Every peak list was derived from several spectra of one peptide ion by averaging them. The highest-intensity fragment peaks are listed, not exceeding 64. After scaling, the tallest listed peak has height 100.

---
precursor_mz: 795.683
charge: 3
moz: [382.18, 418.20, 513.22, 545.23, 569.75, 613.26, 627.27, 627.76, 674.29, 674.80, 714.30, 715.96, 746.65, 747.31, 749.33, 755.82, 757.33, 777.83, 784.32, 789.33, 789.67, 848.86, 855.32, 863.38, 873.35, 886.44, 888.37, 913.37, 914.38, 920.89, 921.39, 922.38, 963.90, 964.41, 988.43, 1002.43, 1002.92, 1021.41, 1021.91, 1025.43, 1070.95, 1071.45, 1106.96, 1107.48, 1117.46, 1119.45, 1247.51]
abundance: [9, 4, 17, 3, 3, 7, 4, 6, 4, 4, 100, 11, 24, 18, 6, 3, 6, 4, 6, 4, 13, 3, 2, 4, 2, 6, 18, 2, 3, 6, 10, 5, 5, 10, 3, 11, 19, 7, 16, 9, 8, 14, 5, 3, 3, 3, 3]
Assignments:
418.20  y3 +QDR
888.37  y7
1025.43  y8 +H
513.22  y8(2+)
569.75  y9(2+) +L
863.38  y14(2+)
920.89  y15(2+) +D
1002.43  y16(2+) +Y
1070.95  y17(2+) +H
714.30  y17(3+)
1119.45  y18(2+) +P
746.65  y18(3+)
382.18  b3 +FPH
545.23  b4 +Y
1247.51  b10
749.33  b12(2+) +LH
777.83  b13(2+) +G
789.67  precursor-H2O(3+)
921.39  y15(2+)+i
1002.92  y16(2+)+i
1071.45  y17(2+)+i
Best match: FPHYDVNNEMLHGSYYQDR 99%
Modifications: none | Calculated monoisotopic mass: 2384.0280 Da | Matched intensity: 66% | Cleavages seen: 10 of 18 | Order not fixed by the main ion series: V6-M10, S14-Y16, Q17-R19

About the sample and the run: Organism(s): Zea mays. Peptides were fragmented with CID.